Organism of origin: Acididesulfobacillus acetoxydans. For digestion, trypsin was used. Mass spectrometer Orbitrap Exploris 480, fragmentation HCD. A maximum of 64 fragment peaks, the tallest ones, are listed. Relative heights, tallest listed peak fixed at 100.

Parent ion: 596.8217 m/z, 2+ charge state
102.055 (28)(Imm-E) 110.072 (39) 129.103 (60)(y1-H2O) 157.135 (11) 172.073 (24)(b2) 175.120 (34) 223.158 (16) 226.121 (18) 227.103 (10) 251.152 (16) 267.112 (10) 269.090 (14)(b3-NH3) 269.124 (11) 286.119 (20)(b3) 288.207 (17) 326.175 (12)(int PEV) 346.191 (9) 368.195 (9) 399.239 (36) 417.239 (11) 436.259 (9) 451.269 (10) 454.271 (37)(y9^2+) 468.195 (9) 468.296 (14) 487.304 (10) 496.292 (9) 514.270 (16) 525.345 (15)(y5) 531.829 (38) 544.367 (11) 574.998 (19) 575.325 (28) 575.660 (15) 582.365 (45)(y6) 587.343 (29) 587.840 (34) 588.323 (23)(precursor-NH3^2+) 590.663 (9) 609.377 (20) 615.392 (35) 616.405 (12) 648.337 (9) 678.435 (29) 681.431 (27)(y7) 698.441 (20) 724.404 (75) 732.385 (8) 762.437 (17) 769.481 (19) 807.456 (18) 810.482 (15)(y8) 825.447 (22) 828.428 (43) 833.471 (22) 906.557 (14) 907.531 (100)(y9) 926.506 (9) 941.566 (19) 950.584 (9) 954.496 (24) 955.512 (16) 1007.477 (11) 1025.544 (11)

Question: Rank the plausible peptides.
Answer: NGNPEVGPPAIK, 99%
Another precursor seems to contribute: RIEPLDTEAM[Oxidation]AQIRK/3 at m/z 596.32, with 399.24 is b3; 496.29 is b4; 609.38 is b5; 724.40 is b6; 762.44 is y6; 833.47 is y7; 954.50 is b8